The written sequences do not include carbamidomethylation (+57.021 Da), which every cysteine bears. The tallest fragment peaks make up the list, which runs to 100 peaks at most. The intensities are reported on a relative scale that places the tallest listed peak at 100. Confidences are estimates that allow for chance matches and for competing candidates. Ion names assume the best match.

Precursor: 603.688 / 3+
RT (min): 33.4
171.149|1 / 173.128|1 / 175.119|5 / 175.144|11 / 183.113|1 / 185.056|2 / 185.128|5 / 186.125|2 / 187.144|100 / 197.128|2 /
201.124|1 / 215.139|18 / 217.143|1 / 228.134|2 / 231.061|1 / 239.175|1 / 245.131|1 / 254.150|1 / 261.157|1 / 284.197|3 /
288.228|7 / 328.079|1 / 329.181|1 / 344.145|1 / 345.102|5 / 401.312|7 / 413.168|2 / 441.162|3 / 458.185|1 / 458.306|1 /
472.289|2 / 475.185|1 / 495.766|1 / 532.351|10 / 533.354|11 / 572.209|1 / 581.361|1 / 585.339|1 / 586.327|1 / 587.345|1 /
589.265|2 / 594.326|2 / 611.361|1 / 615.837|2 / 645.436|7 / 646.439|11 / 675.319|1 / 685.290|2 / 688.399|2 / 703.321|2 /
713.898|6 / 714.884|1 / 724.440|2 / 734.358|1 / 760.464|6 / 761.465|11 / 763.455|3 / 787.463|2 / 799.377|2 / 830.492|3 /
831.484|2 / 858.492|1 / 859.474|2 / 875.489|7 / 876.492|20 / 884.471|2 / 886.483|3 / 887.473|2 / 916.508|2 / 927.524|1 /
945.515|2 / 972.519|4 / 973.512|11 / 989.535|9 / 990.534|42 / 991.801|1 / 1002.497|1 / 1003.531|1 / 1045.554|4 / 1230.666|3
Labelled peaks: 175.119 y1, 185.128 b2, 284.197 b3, 458.306 y4, 587.345 y5, 615.837 y11^2+, 688.399 y6, 713.898 y13^2+, 787.463 y7, 916.508 y8, 1045.554 y9, 1230.666 y11
Possible identities:
1. LAVVPVGKEEVTEALVR, probability 0.90
From protein: Phenylethanolamine N-methyltransferase (PNMT, M3YU69)
Location: 229-245
Observed mass: 1808.042 Da
Order taken from the database: L1-A2, P5-V6, G7-K8, A14-V16

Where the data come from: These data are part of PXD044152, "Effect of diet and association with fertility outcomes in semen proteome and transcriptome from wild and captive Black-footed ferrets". Source organism: Mustela nigripes. The sample: material: semen (pooled by diet group); method: C18 nanoLC 60 min, Orbitrap Exploris 480, data-dependent acquisition. Enzymatic digestion was performed using trypsin.